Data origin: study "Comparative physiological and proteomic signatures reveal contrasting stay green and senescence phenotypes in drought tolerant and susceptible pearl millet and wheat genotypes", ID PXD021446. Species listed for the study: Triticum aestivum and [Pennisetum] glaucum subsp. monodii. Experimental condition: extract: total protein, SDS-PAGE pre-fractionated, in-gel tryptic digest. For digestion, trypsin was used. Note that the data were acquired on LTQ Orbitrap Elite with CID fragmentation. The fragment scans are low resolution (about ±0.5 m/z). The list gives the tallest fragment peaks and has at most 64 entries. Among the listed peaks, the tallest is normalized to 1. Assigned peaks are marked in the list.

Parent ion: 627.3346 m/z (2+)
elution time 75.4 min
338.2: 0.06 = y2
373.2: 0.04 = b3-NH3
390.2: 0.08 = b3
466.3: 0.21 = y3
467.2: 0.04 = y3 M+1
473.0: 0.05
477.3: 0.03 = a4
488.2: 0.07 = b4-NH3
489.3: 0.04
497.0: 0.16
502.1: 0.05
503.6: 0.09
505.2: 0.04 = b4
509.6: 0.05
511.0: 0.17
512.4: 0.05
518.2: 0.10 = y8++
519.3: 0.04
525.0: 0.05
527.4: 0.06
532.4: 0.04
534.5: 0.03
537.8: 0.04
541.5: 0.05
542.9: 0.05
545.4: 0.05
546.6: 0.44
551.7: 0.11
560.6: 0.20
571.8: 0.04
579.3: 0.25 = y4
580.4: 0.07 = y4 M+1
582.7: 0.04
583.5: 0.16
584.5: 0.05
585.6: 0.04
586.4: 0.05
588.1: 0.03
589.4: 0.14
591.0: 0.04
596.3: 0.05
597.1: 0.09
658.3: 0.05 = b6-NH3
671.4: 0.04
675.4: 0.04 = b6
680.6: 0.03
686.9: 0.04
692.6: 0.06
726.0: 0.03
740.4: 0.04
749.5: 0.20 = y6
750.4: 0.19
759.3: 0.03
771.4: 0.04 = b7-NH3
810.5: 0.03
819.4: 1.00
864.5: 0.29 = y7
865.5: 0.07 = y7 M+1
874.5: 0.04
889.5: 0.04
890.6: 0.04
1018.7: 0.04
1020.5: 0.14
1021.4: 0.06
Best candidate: FAK[Carbamyl]DGLIQYR (70%) / [Carbamyl]-FAKDGLIQYR (20%)
Too few site-determining ions to place the modification firmly.
Neutral mass: 1252.655 Da